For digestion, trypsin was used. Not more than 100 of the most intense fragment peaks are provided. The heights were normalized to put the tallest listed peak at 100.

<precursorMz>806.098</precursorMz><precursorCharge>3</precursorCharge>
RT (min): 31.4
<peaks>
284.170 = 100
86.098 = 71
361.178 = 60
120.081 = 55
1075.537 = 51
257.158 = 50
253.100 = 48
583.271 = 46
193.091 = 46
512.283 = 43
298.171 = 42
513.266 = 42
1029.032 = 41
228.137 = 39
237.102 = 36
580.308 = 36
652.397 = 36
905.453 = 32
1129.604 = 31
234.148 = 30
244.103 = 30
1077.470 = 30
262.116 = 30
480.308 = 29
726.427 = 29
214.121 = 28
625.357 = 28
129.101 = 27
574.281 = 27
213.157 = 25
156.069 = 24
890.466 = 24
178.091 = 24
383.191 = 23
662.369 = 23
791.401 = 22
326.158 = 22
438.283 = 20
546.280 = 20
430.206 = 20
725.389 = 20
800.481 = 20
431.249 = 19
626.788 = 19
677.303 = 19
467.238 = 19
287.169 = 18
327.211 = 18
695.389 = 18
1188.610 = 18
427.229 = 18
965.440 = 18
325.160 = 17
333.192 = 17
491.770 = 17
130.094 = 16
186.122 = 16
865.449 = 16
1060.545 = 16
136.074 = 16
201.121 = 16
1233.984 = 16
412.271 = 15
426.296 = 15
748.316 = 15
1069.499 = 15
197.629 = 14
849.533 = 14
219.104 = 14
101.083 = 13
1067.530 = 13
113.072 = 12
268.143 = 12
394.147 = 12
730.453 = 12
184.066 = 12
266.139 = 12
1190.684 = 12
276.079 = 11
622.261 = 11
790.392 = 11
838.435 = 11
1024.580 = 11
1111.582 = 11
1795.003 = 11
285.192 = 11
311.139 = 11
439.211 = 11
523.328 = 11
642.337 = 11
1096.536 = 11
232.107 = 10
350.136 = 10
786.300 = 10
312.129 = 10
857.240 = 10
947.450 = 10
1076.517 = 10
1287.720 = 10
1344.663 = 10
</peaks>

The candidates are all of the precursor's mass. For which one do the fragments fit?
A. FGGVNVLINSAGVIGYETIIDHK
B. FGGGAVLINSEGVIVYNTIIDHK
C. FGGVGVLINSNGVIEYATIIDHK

Result: A, FGGVNVLINSAGVIGYETIIDHK.

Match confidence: 0.99
Assigned peaks: y2 at 284.170, Imm-L/I at 86.098, b4 at 361.178, Imm-F at 120.081, y9 at 1075.537, y4 at 512.283, internal-AGV at 228.137, b12 at 1129.604, b3-18 at 244.103, b3 at 262.116, y6 at 726.427, internal-GGV at 214.121, y5 at 625.357, y1-18 at 129.101, b6 at 574.281, b8 at 800.481, y10 at 1188.610, a4 at 333.192, y16^2 at 865.449, Imm-Y at 136.074, y7-17 at 838.435, b12-18 at 1111.582, internal-GYE at 350.136, y11 at 1287.720, y12 at 1344.663